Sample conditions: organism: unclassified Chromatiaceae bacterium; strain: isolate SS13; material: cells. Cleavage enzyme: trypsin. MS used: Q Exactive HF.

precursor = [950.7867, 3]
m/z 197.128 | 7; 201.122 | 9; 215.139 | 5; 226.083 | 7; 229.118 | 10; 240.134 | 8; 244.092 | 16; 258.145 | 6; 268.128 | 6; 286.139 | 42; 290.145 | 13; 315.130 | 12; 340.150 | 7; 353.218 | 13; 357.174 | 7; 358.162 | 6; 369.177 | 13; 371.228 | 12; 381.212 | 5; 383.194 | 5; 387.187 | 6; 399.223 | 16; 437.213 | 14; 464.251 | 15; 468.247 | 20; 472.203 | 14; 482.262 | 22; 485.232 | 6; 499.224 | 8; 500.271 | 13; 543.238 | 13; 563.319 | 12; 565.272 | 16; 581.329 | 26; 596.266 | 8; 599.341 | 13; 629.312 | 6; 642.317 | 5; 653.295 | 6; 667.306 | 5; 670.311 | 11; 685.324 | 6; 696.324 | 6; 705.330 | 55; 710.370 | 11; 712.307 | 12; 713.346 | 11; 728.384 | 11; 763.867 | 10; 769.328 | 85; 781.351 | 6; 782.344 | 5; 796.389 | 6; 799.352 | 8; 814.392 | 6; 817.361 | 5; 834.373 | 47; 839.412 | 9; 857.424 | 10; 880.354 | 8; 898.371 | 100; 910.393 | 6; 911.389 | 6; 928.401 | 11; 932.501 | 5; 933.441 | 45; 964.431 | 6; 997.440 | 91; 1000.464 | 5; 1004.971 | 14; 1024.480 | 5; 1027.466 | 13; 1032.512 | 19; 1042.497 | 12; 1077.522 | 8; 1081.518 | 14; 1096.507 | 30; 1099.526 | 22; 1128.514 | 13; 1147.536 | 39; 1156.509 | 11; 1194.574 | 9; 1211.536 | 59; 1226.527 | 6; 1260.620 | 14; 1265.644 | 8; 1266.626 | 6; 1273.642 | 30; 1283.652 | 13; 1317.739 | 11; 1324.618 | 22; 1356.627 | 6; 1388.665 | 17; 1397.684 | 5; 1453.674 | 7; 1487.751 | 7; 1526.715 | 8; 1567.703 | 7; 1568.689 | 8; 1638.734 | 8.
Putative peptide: EGVITVEEGQGLANELDVVEGM(ox)QFDR, 0.99
Modifications: oxidation on M22; Molecular formula: C120H192N32O46S; Theoretical neutral mass: 2849.3389 Da; Backbone bonds with an ion: 21 of 25; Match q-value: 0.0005; Observed mass: 2849.338 Da
Peak annotations: internal IT-H2O 197.128, internal TV 201.122, internal IT 215.139, internal NE-H2O 226.083, internal VE 229.118, internal NE 244.092, a3 258.145, b3-H2O 268.128, b3 286.139, y2 290.145, internal EGQ 315.130, internal VEE-H2O 340.150, internal NEL 357.174, internal VEE 358.162, a4 371.228, b4-H2O 381.212, b4 399.223, y3 437.213, internal NELD 472.203, b5-H2O 482.262, y8^2 499.224, b5 500.271, y4 565.272, b6-H2O 581.329, b6 599.341, y6-CH4SO 705.330, b7-H2O 710.370, y5 712.307, b7 728.384, y6 769.328, y7-CH4SO 834.373, b8-H2O 839.412, b8 857.424, y7-H2O 880.354, y7 898.371, y8-CH4SO 933.441, y8 997.440, y9-CH4SO 1032.512, b10 1042.497, b11-H2O 1081.518, y9 1096.507, b11 1099.526, y10-CH4SO 1147.536, y10 1211.536, y11-CH4SO 1260.620, b13-H2O 1265.644, b13-NH3 1266.626, b13 1283.652, y11 1324.618, b14 1397.684, y13 1567.703, y14 1638.734